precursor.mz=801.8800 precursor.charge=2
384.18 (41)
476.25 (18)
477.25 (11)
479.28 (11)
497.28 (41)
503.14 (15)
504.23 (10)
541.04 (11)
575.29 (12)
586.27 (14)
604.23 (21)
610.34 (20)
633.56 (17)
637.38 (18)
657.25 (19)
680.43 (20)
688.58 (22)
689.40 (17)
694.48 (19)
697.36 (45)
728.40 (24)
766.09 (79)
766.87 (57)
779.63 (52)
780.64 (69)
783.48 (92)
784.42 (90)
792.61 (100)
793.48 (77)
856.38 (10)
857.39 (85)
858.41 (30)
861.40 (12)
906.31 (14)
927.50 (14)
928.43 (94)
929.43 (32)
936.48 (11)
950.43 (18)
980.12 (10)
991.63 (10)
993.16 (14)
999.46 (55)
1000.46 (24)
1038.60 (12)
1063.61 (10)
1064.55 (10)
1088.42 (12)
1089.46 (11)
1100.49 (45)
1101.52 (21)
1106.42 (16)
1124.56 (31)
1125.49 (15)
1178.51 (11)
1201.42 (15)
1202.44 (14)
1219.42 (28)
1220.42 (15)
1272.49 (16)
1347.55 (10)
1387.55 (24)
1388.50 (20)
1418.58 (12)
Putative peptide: SQDGDTAAC[Carbamidomethyl]SLIQAR[Label:13C(6)15N(4)] [fairly confident, 90%]
Modified residues: carbamidomethylation on C9 and a heavy SILAC label on R15; Chemical formula: C56[13C]6H105N17[15N]4O26S; Intensity explained: 50%; From protein: Integrator complex subunit 1 (INTS1, Q8N201); Residues: 1747-1761; Organism: Homo sapiens; Precursor neutral mass: 1601.745 Da; Residues whose order the peaks leave open: S1-Q2, G4-D5
Peak annotations: y3 = 384.18 | y4-H2O = 479.28 | y4 = 497.28 | b5 = 503.14 | b6 = 604.23 | y5 = 610.34 | b7-H2O = 657.25 | y13²⁺ = 694.48 | y6 = 697.36 | prec-H2O²⁺ = 792.61 | y7 = 857.39 | y7 13C = 858.41 | b9 = 906.31 | y8 = 928.43 | y8 13C = 929.43 | b10 = 993.16 | y9 = 999.46 | y9 13C = 1000.46 | b11-H2O = 1088.42 | y10 = 1100.49 | y10 13C = 1101.52 | b11 = 1106.42 | b12-H2O = 1201.42 | b12 = 1219.42 | b12 13C = 1220.42 | y12 = 1272.49 | b13 = 1347.55 | y13 = 1387.55 | y13 13C = 1388.50 | b14 = 1418.58

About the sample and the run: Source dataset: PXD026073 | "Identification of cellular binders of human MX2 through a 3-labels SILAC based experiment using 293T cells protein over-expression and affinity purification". Species of origin: Homo sapiens. Proteins were subjected to digestion with trypsin. Mass spectrometer used: LTQ Orbitrap Velos. Fragment m/z values are accurate only to about 0.5.